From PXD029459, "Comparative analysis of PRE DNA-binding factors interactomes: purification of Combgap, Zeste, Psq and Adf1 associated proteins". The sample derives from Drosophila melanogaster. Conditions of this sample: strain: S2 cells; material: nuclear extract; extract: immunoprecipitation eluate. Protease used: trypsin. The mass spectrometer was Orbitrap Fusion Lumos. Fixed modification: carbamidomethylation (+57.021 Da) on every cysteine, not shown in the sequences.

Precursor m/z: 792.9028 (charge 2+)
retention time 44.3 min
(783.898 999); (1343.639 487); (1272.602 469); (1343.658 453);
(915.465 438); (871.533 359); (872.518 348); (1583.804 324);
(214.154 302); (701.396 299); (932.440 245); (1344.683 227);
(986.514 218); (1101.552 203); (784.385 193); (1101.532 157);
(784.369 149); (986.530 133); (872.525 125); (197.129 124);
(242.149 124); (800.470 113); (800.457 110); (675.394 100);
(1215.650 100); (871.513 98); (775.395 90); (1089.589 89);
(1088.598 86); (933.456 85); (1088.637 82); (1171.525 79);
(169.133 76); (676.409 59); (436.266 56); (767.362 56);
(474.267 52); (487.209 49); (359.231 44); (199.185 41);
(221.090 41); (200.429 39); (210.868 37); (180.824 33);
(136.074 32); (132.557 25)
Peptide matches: {"QIAGNDADVNLDALR": 0.98}
Mods: none
Chemical formula: C65H109N21O25
Matched intensity: 41%
Cleavages seen: 7 of 14
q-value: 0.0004
Measured neutral mass: 1583.791 Da
Peaks accounted for:
m/z 783.898: p-H2O(2+)
m/z 1272.602: y12
m/z 1343.658: y13
m/z 214.154: a2
m/z 701.396: y6
m/z 1101.552: y10
m/z 784.385: p-NH3(2+)
m/z 986.530: y9
m/z 242.149: b2
m/z 800.457: y7
m/z 474.267: y4